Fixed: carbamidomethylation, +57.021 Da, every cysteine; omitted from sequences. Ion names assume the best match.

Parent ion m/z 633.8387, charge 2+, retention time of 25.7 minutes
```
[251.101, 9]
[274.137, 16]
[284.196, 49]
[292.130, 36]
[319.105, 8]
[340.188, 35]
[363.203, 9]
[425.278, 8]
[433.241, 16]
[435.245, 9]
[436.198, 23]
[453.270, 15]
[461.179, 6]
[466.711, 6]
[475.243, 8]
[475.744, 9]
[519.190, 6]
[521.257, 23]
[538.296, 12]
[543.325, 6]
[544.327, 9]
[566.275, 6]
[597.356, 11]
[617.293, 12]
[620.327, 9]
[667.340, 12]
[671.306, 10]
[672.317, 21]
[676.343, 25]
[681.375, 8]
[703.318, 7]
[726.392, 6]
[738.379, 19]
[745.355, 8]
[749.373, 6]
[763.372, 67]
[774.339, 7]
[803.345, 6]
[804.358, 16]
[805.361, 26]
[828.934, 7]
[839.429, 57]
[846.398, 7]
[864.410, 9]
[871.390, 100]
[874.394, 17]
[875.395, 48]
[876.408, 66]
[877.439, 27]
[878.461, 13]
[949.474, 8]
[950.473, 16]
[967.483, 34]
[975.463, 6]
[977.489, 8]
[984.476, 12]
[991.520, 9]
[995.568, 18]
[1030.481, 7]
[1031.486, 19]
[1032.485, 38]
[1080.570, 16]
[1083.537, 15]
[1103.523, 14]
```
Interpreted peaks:
839.429: y7
967.483: y8
738.379: y6
1080.570: y9
667.340: y5
538.296: y4
475.744: y8-H2O²⁺ iso1
475.243: y8-H2O²⁺
949.474: y8-H2O
Interpretation: SVLQTAESLYR
Confidence: 99%
Other possibilities: n/a
Molecular formula: C55H91N15O19
Calculated monoisotopic mass: 1265.6616 Da
Precursor mass error: +1.0 ppm
Share of listed intensity explained: 15%
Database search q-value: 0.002
Protein: adenosine deaminase (add, Q1DC52)
Species: Myxococcus xanthus
Measured neutral mass: 1265.663 Da
Cleavage: one end was not made by the enzyme
Residues the ladder does not order: S1-V2, S8-R11

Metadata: Sample origin: Myxococcus xanthus DK 1622. Sample details: strain: DK1622 background; material: cells. The enzyme used for digestion was trypsin. Spectra were recorded on Orbitrap Exploris 480 using HCD fragmentation.